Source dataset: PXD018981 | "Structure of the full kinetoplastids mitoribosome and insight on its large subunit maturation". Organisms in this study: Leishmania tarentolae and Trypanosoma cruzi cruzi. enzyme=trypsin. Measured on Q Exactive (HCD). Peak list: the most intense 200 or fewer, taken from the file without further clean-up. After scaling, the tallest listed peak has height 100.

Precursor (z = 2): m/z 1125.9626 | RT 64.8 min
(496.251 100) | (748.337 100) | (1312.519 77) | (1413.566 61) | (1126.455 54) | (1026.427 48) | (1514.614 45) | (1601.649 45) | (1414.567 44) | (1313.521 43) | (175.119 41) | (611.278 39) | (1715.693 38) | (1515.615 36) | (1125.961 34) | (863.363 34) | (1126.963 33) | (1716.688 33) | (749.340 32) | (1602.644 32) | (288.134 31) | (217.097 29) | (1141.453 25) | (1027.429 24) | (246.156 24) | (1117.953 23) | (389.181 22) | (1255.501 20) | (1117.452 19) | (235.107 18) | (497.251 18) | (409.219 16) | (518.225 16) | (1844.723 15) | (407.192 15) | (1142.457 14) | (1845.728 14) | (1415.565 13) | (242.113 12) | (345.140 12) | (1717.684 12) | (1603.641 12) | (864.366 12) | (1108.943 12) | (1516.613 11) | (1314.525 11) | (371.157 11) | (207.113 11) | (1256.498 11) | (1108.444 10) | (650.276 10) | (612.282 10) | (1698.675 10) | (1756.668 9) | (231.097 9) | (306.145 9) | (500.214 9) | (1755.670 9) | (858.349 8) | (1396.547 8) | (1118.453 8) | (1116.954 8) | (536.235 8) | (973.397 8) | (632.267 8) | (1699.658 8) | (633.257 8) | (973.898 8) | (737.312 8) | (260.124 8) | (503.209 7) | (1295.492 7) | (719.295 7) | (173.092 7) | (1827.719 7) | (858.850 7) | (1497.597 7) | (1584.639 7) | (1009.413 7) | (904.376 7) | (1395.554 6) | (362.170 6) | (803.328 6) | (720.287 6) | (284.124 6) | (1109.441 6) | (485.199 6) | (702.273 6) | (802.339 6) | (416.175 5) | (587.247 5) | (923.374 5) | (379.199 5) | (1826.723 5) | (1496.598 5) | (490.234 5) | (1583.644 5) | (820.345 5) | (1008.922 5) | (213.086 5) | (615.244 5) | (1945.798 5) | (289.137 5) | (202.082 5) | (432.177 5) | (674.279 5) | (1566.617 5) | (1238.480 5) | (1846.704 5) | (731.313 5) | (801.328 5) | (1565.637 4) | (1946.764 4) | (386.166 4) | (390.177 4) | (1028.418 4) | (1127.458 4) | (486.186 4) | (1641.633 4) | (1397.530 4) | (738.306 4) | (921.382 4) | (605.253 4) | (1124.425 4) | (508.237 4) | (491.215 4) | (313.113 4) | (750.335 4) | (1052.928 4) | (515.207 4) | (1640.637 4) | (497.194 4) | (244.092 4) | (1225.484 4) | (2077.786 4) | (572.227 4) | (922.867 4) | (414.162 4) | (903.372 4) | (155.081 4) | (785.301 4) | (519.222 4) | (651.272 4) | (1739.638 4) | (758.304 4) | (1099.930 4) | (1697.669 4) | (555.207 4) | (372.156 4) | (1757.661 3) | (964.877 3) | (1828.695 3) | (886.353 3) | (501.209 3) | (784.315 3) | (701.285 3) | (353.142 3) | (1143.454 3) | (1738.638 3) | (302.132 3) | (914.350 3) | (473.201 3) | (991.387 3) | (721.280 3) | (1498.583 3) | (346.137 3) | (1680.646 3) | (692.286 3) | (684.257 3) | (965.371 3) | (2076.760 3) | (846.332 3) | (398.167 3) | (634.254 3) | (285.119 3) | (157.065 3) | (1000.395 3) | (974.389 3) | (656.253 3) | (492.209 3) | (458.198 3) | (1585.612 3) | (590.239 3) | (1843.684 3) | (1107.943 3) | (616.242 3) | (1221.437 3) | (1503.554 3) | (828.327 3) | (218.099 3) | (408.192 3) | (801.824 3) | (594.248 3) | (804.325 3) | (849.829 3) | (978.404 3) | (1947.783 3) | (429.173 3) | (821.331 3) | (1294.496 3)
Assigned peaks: {"496.251": "y4+", "748.337": "y6+", "1312.519": "y11+", "1413.566": "y12+", "1126.455": "precursor++ M+1", "1026.427": "y8+", "1514.614": "y13+", "1601.649": "y14+", "1414.567": "y12+ M+1", "1313.521": "y11+ M+1", "175.119": "y1+", "611.278": "y5+", "1715.693": "y15+", "1515.615": "y13+ M+1", "1125.961": "precursor++", "863.363": "y7+", "1126.963": "precursor++ M+2", "1716.688": "y15+ M+1", "749.340": "y6+ M+1", "1602.644": "y14+ M+1", "288.134": "b3-H2O+", "217.097": "b2-H2O+", "1141.453": "y9+", "1027.429": "y8+ M+1", "246.156": "y2+", "1117.953": "precursor-NH3++ M+1", "389.181": "b4-H2O+", "1255.501": "y10+", "1117.452": "precursor-NH3++", "235.107": "b2+", "497.251": "y4+ M+1", "409.219": "y3+", "518.225": "b5-H2O+", "1844.723": "y16+", "407.192": "b4+", "1142.457": "y9+ M+1", "1845.728": "y16+ M+1", "1415.565": "y12+ M+2", "242.113": "int SAT-H2O", "345.140": "int TEN", "1717.684": "y15+ M+2", "1603.641": "y14+ M+2", "864.366": "y7+ M+1", "1516.613": "y13+ M+2", "1314.525": "y11+ M+2", "207.113": "a2+", "1256.498": "y10+ M+1", "650.276": "b6+", "612.282": "y5+ M+1", "1698.675": "y15-NH3+", "1756.668": "b16+ M+1", "231.097": "int TE", "306.145": "b3+", "1755.670": "b16+", "858.349": "y15++", "1396.547": "y12-NH3+", "1118.453": "precursor-NH3++ M+2", "1116.954": "precursor-H2O++", "536.235": "b5+", "973.397": "y17++", "632.267": "b6-H2O+", "633.257": "b6-NH3+", "973.898": "y17++ M+1", "737.312": "b7+", "260.124": "int SAT", "1295.492": "y11-NH3+", "719.295": "b7-H2O+", "173.092": "int AT", "1827.719": "y16-NH3+", "858.850": "y15++ M+1", "1497.597": "y13-NH3+", "1584.639": "y14-H2O+ M+1", "1395.554": "y12-H2O+", "720.287": "b7-NH3+", "284.124": "int ATE-H2O", "416.175": "int ATEN", "923.374": "y16++ M+1", "379.199": "a4+", "1826.723": "y16-H2O+", "1496.598": "y13-H2O+", "1583.644": "y14-H2O+", "820.345": "b8-H2O+", "213.086": "int TE-H2O", "289.137": "b3-H2O+ M+1", "202.082": "int NS", "1238.480": "y10-NH3+", "731.313": "y6-NH3+", "801.328": "y14++", "1127.458": "precursor++ M+3", "1641.633": "b15+ M+1", "508.237": "a5+", "1640.637": "b15+", "244.092": "int EN", "922.867": "y16++", "155.081": "int AT-H2O", "1739.638": "b16-NH3+ M+1", "1697.669": "y15-H2O+", "1757.661": "b16+ M+2", "964.877": "y17-NH3++", "1143.454": "y9+ M+2", "1738.638": "b16-NH3+", "302.132": "int ATE", "914.350": "y16-NH3++", "965.371": "y17-NH3++ M+1", "846.332": "y7-NH3+", "1000.395": "y18-NH3++", "218.099": "b2-H2O+ M+1", "408.192": "b4+ M+1", "801.824": "y14++ M+1", "594.248": "y5-NH3+", "849.829": "y15-NH3++", "821.331": "b8-NH3+", "1294.496": "y11-H2O+"}
ID: FSATENSTTGNDYDHDSYAR
Match probability: 0.99
Modified residues: none; Molecular formula: C93H131N27O39; Error: +0.4 ppm; Matched intensity: 83%; Bonds covered: 18 of 19; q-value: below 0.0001; Species: Leishmania tarentolae